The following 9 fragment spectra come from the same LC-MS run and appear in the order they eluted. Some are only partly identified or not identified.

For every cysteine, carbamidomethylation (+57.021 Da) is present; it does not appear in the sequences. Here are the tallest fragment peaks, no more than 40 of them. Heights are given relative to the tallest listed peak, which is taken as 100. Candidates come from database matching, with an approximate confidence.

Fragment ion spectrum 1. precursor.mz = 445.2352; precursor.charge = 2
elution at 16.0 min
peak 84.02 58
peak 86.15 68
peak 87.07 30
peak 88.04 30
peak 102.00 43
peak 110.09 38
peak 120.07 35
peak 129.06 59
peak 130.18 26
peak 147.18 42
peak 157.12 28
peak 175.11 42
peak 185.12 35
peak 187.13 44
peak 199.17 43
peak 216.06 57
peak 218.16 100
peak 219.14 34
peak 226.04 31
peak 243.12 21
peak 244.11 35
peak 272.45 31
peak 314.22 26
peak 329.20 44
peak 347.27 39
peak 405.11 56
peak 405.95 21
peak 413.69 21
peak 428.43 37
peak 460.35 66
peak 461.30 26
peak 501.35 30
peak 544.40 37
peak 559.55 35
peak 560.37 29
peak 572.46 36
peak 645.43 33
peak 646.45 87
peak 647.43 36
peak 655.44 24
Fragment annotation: 86.15 is imm L/I, 147.18 is y1, 218.16 is y2, 244.11 is b2, 314.22 is b3-17, 347.27 is y3, 460.35 is y4, 461.30 is y4 isotope, 559.55 is y5, 646.45 is y6, 647.43 is y6 isotope, 655.44 is b6-17
Candidate peptides:
  NESVLEAK | confident, 99%
Molecular formula: C37H64N10O15
Bonds covered: 6 of 7
From protein: Transmembrane protein (TGME49_258870, S8F787)
Residues: 626-633

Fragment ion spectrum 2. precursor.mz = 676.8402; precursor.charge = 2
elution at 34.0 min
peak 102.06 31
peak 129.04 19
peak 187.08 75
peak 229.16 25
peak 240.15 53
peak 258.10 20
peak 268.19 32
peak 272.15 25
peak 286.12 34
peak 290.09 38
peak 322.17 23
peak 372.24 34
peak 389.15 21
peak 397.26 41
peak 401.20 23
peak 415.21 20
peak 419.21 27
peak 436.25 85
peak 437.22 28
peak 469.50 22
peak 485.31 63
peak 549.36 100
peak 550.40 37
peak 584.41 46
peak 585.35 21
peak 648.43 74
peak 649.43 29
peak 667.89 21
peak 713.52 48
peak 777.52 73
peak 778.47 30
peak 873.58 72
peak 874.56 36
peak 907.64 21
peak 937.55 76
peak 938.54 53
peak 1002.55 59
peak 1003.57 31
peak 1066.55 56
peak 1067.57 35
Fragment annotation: 129.04 is y1-18, 667.89 is precursor-18^2+, 907.64 is y9
Candidate peptides:
  ATDGTTALM(+15.99)TAVGK | tentative, 60%

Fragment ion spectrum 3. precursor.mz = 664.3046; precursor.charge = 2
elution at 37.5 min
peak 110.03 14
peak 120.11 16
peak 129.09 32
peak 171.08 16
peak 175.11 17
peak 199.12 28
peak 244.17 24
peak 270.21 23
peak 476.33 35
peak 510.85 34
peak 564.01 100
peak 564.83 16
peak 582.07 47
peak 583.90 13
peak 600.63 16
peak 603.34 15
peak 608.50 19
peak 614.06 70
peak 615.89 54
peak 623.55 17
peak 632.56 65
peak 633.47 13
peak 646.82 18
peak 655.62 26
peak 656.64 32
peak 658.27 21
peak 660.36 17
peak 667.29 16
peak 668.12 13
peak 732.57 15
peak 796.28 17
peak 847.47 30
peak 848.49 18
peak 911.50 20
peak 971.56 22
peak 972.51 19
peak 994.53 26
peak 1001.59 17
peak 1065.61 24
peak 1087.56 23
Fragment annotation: 120.11 is imm F, 171.08 is a2, 175.11 is y1, 199.12 is b2, 270.21 is b3, 614.06 is y10^2+, 655.62 is precursor-18^2+, 667.29 is y5, 796.28 is y6, 911.50 is y7
Candidate peptides:
  TPAM(+15.99)DEFVVM(+15.99)R | confident, 99%
Molecular formula: C56H90N14O19S2
Bonds covered: 7 of 10
From protein: Rhoptry kinase family protein ROP11 (Incomplete catalytic triad) (ROP11, S8G6C2)
Residues: 337-347

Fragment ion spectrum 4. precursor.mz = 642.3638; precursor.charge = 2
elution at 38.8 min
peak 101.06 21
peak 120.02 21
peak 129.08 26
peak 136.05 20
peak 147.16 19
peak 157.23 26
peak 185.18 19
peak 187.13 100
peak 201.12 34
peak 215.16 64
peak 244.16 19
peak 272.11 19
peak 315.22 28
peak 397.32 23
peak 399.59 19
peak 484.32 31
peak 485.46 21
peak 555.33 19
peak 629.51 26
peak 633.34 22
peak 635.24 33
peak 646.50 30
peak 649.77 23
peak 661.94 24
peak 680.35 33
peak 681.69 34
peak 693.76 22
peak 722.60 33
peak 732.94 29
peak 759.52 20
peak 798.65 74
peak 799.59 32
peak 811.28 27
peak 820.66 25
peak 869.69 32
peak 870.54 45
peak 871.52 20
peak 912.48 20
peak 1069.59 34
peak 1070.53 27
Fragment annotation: 129.08 is y1-18, 147.16 is y1, 187.13 is a2, 201.12 is y2-17, 215.16 is b2, 315.22 is y3, 397.32 is b4-18, 555.33 is a6, 633.34 is precursor-18^2+, 798.65 is y8, 799.59 is y8 isotope, 869.69 is y9, 1069.59 is y11, 1070.53 is y11 isotope
Candidate peptides:
  TLAEAPATTLPAK | fairly confident, 90%
Molecular formula: C57H98N14O19
Bonds covered: 5 of 12
From protein: CCR4-Not complex component, Not1 protein (TGME49_291140, S8F3L0)
Residues: 1739-1751

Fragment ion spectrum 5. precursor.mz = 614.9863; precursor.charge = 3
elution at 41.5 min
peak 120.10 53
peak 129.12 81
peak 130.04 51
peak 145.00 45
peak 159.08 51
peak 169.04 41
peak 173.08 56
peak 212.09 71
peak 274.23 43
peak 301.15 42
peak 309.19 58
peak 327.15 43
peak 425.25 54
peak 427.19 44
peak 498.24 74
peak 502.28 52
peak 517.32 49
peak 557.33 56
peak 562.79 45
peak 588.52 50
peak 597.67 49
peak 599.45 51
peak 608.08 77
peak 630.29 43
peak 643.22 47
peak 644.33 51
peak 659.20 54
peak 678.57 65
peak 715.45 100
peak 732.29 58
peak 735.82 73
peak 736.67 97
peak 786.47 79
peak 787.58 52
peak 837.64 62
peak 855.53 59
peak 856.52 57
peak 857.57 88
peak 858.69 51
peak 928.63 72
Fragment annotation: 129.12 is y1-18, 159.08 is a2, 274.23 is b3, 517.32 is y5, 599.45 is y11^2+, 643.22 is y12^2+, 678.57 is y13^2+, 735.82 is y14^2+, 855.53 is y8, 857.57 is y17^2+
Candidate peptides:
  EGSVDASLQTPLKPTDGK | fairly confident, 90%
Molecular formula: C78H131N21O30
Bonds covered: 8 of 17
From protein: Uncharacterized protein (TGME49_264430, S8G7X1)
Residues: 753-770

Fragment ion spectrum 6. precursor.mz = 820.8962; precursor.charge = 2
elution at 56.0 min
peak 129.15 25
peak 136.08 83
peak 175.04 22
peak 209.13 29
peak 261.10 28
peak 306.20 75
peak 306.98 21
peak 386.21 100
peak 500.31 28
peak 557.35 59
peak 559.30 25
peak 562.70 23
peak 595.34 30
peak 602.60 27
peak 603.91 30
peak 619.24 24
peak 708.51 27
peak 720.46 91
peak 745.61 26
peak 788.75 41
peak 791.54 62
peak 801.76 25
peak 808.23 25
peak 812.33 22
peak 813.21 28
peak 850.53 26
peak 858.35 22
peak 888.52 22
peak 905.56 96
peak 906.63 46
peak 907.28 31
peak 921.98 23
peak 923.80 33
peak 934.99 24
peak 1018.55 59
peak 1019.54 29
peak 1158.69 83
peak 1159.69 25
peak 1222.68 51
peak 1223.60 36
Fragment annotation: 136.08 is imm Y, 175.04 is y1, 306.20 is b3, 386.21 is y4, 500.31 is y5, 557.35 is y6, 595.34 is a6, 708.51 is a7, 720.46 is y7, 791.54 is y8, 850.53 is b8, 888.52 is y9-17, 905.56 is y9, 906.63 is y9 isotope, 1018.55 is y10, 1019.54 is y10 isotope, 1222.68 is y12, 1223.60 is y12 isotope
Candidate peptides:
  AAYLGM(+15.99)LNAYGNPGGR | confident, 99%
Molecular formula: C71H109N21O22S
Bonds covered: 10 of 15
From protein: Filamin/ABP280 repeat-containing protein (TGME49_285990, S8GR55)
Residues: 429-444

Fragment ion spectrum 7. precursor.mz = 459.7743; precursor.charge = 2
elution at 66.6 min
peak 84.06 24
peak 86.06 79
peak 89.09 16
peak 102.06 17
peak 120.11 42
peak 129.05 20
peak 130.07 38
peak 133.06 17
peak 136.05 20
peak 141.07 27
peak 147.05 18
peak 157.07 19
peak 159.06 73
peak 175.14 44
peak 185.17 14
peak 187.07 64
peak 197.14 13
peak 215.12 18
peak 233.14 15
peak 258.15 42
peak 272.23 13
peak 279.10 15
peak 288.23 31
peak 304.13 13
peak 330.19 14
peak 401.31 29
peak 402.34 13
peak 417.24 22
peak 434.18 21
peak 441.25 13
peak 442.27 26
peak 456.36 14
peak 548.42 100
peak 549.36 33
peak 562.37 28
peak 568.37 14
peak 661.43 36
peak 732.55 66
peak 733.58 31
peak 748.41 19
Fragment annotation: 86.06 is imm L/I, 120.11 is imm F, 157.07 is y1-18, 159.06 is a2, 175.14 is y1, 187.07 is b2, 258.15 is b3, 288.23 is y2, 401.31 is y3, 548.42 is y4, 549.36 is y4 isotope, 661.43 is y5, 732.55 is y6, 733.58 is y6 isotope
Candidate peptides:
  GEALFILR | confident, 99%
Molecular formula: C43H71N11O11
Bonds covered: 6 of 7
From protein: Apicomplexan specific coiled coil protein (TGME49_269330, A0A125YPX2)
Residues: 178-185

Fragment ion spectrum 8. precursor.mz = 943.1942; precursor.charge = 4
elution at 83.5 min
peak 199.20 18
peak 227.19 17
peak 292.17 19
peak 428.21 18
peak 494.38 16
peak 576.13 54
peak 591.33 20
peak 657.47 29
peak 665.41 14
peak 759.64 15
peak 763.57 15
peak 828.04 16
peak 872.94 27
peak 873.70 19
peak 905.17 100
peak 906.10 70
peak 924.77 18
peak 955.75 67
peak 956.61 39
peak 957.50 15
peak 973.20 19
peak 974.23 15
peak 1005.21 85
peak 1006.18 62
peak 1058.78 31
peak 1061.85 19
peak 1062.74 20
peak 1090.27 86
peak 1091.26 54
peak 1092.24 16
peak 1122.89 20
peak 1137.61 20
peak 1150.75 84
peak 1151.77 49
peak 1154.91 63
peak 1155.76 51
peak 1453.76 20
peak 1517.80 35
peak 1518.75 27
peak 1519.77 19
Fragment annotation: 199.20 is a2, 227.19 is b2, 759.64 is y12^2+, 763.57 is b6, 828.04 is y13^2+, 872.94 is b16-18^2+ or b16-17^2+, 905.17 is y15^2+, 955.75 is y16^2+, 1005.21 is y17^2+, 1058.78 is b20^2+, 1061.85 is y18^2+, 1090.27 is y19^2+, 1154.91 is y20^2+, 1517.80 is y12, 1518.75 is y12 isotope
Candidate peptides:
  LLPLYYQGTQEGVEGIVTPGHPCYSLSACCM(+15.99)PR | fairly confident, 90%
Molecular formula: C164H253N43O51S4
Bonds covered: 10 of 32
From protein: Alveolin domain containing intermediate filament IMC4 (ALV4, A0A125YPZ0)
Residues: 299-331

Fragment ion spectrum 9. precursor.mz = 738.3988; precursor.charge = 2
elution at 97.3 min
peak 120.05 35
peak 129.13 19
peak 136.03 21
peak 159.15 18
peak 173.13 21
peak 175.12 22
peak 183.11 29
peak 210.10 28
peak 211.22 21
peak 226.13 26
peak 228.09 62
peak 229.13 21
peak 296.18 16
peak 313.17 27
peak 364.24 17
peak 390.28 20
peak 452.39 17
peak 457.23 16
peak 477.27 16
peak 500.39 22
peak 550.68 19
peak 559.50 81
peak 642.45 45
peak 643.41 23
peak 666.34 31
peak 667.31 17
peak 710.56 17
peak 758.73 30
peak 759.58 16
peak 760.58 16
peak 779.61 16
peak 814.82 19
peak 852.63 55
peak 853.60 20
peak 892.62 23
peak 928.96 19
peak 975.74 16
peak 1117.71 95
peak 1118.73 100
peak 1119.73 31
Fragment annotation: 120.05 is imm F, 129.13 is y1-18, 228.09 is b3-18, 390.28 is y3, 559.50 is y9^2+, 666.34 is y5, 667.31 is y5 isotope, 779.61 is y6, 892.62 is y7, 1117.71 is y9
Candidate peptides:
  GTSLPQLLFEGWK | confident, 99%
Molecular formula: C70H106N16O19
Bonds covered: 5 of 12
From protein: DNA topoisomerase (ATP-hydrolyzing) (TGME49_221330, S8GTS7)
Residues: 1081-1093

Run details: The sample was prepared from Toxoplasma gondii. Cryo-EM structures of the Toxoplasma gondii conoid complexes were determined and conoid proteins identified. Proteomics of isolated conoid preparations (gel-separated, pooled sections) supported protein identification; a single run is deposited. Proteolytic enzyme: trypsin. What were the spectra measured on? Orbitrap Eclipse. Fragment masses are of low resolution, good to about 0.5 m/z.